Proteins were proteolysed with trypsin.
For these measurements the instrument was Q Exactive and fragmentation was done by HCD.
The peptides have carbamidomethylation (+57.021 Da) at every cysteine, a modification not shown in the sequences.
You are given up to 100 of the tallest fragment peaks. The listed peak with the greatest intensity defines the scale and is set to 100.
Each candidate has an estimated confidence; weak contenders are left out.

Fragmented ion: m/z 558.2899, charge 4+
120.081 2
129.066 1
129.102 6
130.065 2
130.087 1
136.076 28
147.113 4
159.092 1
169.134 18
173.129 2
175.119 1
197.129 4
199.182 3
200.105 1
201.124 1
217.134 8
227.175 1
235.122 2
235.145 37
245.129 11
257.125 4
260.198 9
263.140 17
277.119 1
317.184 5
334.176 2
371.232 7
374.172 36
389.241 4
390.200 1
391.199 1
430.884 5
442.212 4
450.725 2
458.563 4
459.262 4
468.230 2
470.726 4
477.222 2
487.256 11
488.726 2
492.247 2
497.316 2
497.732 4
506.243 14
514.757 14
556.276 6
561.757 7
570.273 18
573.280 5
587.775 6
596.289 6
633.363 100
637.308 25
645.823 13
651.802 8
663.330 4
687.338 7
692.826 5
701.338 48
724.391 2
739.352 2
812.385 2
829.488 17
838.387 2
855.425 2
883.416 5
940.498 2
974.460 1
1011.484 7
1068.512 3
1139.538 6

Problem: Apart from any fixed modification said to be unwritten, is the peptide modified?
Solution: No modifications to list.

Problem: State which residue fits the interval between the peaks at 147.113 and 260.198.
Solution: The gap is 113.085, which matches leucine or isoleucine (L/I), residue mass 113.084.

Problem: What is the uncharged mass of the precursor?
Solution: Mass (neutral) 2229.130 Da, computed as (m/z − 1.00728) × 4.

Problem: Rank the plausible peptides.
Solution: VYAGPNHPHTAQQPVPFEIK
Reliability: very strong, 99%

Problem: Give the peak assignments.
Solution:
| m/z | ion |
|---|---|
| 120.081 | imm. F |
| 129.066 | internal AG |
| 129.102 | y1-18 |
| 130.087 | y1-17 |
| 136.076 | imm. Y |
| 147.113 | y1 |
| 169.134 | internal PV-28 |
| 197.129 | internal PV |
| 200.105 | internal AQ |
| 235.145 | a2 |
| 245.129 | b2-18 |
| 257.125 | internal QQ |
| 260.198 | y2 |
| 263.140 | b2 |
| 277.119 | internal FE |
| 317.184 | y5^2 |
| 334.176 | b3 |
| 371.232 | y3-18 |
| 374.172 | internal PFE |
| 389.241 | y3 |
| 390.200 | internal FEI |
| 391.199 | b4 |
| 487.256 | internal PFEI |
| 573.280 | b11^2 |
| 633.363 | y5 |
| 637.308 | b12^2 |
| 692.826 | b13-17^2 |
| 701.338 | b13^2 |
| 739.352 | b7 |
| 829.488 | y7 |

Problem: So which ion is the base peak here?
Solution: The identity of the m/z 633.363 peak is y5: the last 5 residues (PFEIK), charge 1+.